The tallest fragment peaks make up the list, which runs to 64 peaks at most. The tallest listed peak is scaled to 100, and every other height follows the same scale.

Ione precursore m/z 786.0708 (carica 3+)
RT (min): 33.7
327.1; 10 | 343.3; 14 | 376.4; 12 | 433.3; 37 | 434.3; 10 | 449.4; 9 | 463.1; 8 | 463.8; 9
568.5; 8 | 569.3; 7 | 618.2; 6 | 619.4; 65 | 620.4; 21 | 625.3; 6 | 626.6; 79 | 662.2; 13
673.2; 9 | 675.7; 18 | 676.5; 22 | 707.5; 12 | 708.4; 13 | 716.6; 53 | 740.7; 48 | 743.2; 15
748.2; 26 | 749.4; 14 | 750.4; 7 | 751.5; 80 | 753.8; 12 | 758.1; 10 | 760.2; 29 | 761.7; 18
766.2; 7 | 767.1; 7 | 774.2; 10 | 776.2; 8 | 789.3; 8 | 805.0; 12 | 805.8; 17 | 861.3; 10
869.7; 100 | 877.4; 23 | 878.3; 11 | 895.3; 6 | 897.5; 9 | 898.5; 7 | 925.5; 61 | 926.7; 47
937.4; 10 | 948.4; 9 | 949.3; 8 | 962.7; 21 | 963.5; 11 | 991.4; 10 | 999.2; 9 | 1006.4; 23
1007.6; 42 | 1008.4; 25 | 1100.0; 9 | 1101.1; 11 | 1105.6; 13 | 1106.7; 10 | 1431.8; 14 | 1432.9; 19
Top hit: (tmt)-LPQGYHPNDVEEEWGK(tmt)
P(correct): 99%
Modifications: a TMT 6/10/11-plex tag on the N-terminus and a TMT 6/10/11-plex tag on K16; Molecular formula: C101[13C]8H160N24[15N]2O32; Share of listed intensity explained: 57%; Bond coverage: 11 of 15; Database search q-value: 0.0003; Species: Homo sapiens; Order not fixed by the main ion series: P2-Q3, Y5-H6, P7-D9
Identified fragments:
m/z 343.3: b1
m/z 433.3: y2
m/z 434.3: y2 13C
m/z 568.5: b3
m/z 619.4: y3
m/z 620.4: y3 13C
m/z 625.3: b4
m/z 626.6: b9(2+)
m/z 675.7: b10(2+)
m/z 707.5: y10-18(2+)
m/z 716.6: y10(2+)
m/z 740.7: b11(2+)
m/z 805.0: b12(2+)
m/z 869.7: b13(2+)
m/z 877.4: y5
m/z 878.3: y5 13C
m/z 895.3: y13(2+)
m/z 897.5: a6
m/z 925.5: b6
m/z 962.7: b14(2+)
m/z 991.4: b15(2+)
m/z 1006.4: y6
m/z 1007.6: y15(2+)
m/z 1105.6: y7
m/z 1106.7: y7 13C
m/z 1431.8: y10

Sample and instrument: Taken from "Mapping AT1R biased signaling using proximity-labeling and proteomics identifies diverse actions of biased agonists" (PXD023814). Derived from Homo sapiens. Sample conditions: material: cells (streptavidin-enriched proximity-labeled proteins); genotype: doxycycline-inducible AT1R-APEX overexpression; extract: biotin-streptavidin enrichment; method: TMT multiplexed labeling, Orbitrap. Cleaved with trypsin. Precursors were fragmented using CID. Expect fragment mass errors of up to 0.5 m/z.